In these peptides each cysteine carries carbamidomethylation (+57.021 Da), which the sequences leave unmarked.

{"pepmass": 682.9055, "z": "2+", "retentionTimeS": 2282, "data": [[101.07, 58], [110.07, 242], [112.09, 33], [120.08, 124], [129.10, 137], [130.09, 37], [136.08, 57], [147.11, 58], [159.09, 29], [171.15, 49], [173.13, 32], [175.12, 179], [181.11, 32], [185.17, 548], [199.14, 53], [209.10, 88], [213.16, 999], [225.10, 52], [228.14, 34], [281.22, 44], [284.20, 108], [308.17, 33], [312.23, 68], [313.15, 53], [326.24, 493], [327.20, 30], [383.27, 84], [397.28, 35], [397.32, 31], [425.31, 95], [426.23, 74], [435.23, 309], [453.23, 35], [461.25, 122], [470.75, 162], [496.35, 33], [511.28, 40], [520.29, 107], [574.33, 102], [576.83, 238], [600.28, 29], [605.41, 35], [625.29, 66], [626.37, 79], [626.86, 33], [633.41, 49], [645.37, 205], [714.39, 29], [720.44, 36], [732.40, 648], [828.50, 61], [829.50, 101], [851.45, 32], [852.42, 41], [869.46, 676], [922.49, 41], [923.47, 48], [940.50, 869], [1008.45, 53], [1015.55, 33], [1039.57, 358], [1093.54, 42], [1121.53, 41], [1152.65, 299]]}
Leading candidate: IVLVAHSALGTQR [high]
Modifications: none | Calculated monoisotopic mass: 1363.7936 Da | Share of listed intensity explained: 84% | Source protein: Aldo-keto reductase family 1 member C4 (AKR1C4, P17516) | Protein's organism: Homo sapiens
Fragment matches:
m/z 213.16: b2
m/z 940.50: y9
m/z 869.46: y8
m/z 732.40: y7
m/z 185.17: a2
m/z 326.24: b3
m/z 1039.57: y10
m/z 435.23: y8 2+
m/z 1152.65: y11
m/z 110.07: H immonium
m/z 576.83: y11 2+
m/z 645.37: y6
m/z 175.12: y1
m/z 470.75: y9 2+
m/z 461.25: y4
m/z 284.20: int. LVA
m/z 520.29: y10 2+
m/z 574.33: y5
m/z 425.31: b4
m/z 209.10: int. AH
m/z 383.27: int. VLVA
m/z 426.23: y8-H2O 2+
m/z 312.23: int. VLV
m/z 101.07: Q immonium
m/z 225.10: int. HS
m/z 633.41: b6
m/z 923.47: y9-NH3
m/z 922.49: y9-H2O
m/z 511.28: y10-H2O 2+
m/z 720.44: b7
m/z 605.41: a6
m/z 496.35: b5
m/z 308.17: int. VAH
m/z 112.09: R-NH3 immonium
m/z 181.11: int. AH-CO
m/z 851.45: y8-H2O
m/z 714.39: y7-H2O

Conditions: Organism of origin: Homo sapiens. Sample details: material: liver tissue; method: LC-MS/MS, Q Exactive HF. The peptide ions were fragmented by HCD.